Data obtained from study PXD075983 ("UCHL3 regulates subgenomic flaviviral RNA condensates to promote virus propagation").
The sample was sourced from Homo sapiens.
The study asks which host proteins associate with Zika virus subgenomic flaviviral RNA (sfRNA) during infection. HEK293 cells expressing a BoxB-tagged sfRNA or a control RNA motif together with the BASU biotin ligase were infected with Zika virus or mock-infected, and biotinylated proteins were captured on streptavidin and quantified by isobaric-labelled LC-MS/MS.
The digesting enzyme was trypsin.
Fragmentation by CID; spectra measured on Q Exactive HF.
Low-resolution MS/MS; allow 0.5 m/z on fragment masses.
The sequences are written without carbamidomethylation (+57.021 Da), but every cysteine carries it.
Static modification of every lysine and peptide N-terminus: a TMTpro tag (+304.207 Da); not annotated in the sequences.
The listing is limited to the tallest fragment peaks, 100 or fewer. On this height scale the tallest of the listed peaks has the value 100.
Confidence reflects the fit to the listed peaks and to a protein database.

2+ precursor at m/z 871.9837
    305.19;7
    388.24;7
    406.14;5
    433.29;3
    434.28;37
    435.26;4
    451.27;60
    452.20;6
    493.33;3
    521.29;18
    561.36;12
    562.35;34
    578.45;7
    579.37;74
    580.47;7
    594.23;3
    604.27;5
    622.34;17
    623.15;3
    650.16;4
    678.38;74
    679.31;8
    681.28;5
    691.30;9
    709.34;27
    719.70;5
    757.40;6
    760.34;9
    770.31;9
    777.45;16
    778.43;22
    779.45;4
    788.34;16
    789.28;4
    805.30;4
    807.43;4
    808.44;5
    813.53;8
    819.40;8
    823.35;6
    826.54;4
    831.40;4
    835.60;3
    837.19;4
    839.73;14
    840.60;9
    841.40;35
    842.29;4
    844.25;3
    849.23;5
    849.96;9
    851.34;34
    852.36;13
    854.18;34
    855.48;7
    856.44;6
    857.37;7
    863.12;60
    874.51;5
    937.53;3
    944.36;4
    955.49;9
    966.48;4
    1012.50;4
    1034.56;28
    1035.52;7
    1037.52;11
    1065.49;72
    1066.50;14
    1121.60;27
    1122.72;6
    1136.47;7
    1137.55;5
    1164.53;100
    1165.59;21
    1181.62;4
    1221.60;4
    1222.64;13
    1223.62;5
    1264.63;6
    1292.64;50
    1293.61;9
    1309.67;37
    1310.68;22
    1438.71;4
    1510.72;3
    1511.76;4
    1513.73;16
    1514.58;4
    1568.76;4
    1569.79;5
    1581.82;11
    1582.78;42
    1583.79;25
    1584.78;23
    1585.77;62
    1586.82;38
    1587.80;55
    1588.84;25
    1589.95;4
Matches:
1. ESTSCPVVQK - near certain
Modified residues: only the fixed ones
Elemental formula: C62[13C]14H129N15[15N]4O24S
Calculated mass: 1741.9530 Da
Precursor error: -0.1 ppm
Cleavages seen: 9 of 9
Annotated peaks:
406.14,a1
433.29,y1-18
434.28,b1
435.26,b1 isotope
451.27,y1
452.20,y1 isotope
493.33,a2
521.29,b2
561.36,y2-18 or y7^2+
562.35,y2-17
579.37,y2
580.47,y2 isotope
594.23,a3
604.27,b3-18
622.34,b3
623.15,b3 isotope
678.38,y3
679.31,y3 isotope
681.28,a4
691.30,b4-18
709.34,b4
777.45,y4
851.34,b5-18
852.36,b5-18 isotope
863.12,precursor-18^2+
874.51,y5
966.48,b6
1034.56,y6
1035.52,y6 isotope
1037.52,a7
1065.49,b7
1066.50,b7 isotope
1121.60,y7
1122.72,y7 isotope
1164.53,b8
1165.59,b8 isotope
1222.64,y8
1223.62,y8 isotope
1264.63,a9
1292.64,b9
1293.61,b9 isotope
1309.67,y9
1310.68,y9 isotope